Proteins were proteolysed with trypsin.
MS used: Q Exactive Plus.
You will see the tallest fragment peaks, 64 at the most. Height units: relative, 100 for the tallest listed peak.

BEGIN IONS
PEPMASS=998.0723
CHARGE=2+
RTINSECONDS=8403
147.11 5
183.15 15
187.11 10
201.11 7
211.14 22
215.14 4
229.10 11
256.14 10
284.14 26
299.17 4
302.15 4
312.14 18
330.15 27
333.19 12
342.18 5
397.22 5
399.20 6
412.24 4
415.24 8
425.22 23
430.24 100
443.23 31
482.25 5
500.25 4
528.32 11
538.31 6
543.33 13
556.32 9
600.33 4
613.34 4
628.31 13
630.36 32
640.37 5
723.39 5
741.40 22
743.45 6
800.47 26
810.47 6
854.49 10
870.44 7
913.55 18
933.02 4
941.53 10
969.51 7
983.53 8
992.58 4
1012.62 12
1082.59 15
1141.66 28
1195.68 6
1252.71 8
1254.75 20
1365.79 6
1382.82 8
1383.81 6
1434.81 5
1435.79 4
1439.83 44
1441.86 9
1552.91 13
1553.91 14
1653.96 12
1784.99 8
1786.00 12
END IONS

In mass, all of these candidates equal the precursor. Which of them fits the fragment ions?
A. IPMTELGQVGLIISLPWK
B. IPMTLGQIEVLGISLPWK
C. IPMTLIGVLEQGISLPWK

The answer is B. For the b and y ions, the match counts are 17 for A, 28 for B and 19 for C.

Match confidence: 99%
Assignments: 147.11 -> y1; 333.19 -> y2; 430.24 -> y3; 543.33 -> y4; 630.36 -> y5; 743.45 -> y6; 800.47 -> y7; 913.55 -> y8; 1012.62 -> y9; 1141.66 -> y10; 1254.75 -> y11; 1439.83 -> y13; 1552.91 -> y14; 1653.96 -> y15; 1784.99 -> y16; 941.53 -> y17^2+; 211.14 -> b2; 342.18 -> b3; 443.23 -> b4; 556.32 -> b5; 613.34 -> b6; 741.40 -> b7; 854.49 -> b8; 983.53 -> b9; 1082.59 -> b10; 1195.68 -> b11; 1252.71 -> b12; 1365.79 -> b13; 933.02 -> y17-NH3^2+; 425.22 -> b4-H2O; 538.31 -> b5-H2O; 723.39 -> b7-H2O; 1434.81 -> b14-H2O; 1435.79 -> b14-NH3; 183.15 -> a2; 415.24 -> a4; 528.32 -> a5; 201.11 -> int PM-CO; 215.14 -> int TL; 229.10 -> int PM; 256.14 -> int PW-CO; 284.14 -> int PW; 299.17 -> int LGQ; 312.14 -> int PMT-H2O; 330.15 -> int PMT; 397.22 -> int LPW; 500.25 -> int PMTLG; 628.31 -> int PMTLGQ; 1553.91 -> y14 13C; 1786.00 -> y16 13C